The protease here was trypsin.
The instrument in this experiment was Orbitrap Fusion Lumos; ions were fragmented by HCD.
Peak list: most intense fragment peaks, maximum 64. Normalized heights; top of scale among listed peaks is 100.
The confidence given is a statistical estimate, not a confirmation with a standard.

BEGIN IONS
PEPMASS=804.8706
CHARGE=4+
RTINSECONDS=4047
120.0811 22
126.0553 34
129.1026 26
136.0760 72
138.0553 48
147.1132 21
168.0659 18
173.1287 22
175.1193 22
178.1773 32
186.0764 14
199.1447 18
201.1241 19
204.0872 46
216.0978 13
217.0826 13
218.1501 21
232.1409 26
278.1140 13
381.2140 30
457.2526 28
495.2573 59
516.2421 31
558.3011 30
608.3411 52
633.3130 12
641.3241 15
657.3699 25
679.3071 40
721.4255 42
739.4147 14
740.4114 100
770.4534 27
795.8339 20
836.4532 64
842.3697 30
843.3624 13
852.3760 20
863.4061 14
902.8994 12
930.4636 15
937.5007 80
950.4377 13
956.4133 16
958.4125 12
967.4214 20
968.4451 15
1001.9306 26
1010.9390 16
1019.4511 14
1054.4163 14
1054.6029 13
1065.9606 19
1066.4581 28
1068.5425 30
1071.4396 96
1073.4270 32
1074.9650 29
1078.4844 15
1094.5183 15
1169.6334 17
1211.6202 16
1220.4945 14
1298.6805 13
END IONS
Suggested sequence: KGTNDYYNDPNGNHLTESQMTDLINYAK (prob. 99%)
Molecular formula: C137H206N38O50S; Monoisotopic mass: 3215.4466 Da; Error: +2.1 ppm; Share of listed intensity explained: 57%; Bonds covered: 19 of 27; Peptide ends: one end was not made by the enzyme
What each peak is:
147.1132 y1
218.1501 y2
381.2140 y3
495.2573 y4
608.3411 y5
721.4255 y6
836.4532 y7
937.5007 y8
1068.5425 y9
516.2421 b5
679.3071 b6
842.3697 b7
956.4133 b8
1071.4396 b9
795.8339 b14^2
852.3760 b15^2
902.8994 b16^2
967.4214 b17^2
1010.9390 b18^2
1074.9650 b19^2
129.1026 y1-H2O
201.1241 y2-NH3
633.3130 y11-H2O^2
1054.4163 b9-NH3
958.4125 b17-H2O^2
1001.9306 b18-H2O^2
1065.9606 b19-H2O^2
1066.4581 b19-NH3^2
216.0978 internal-TN
217.0826 internal-ES
278.1140 internal-YN
136.0760 immonium Y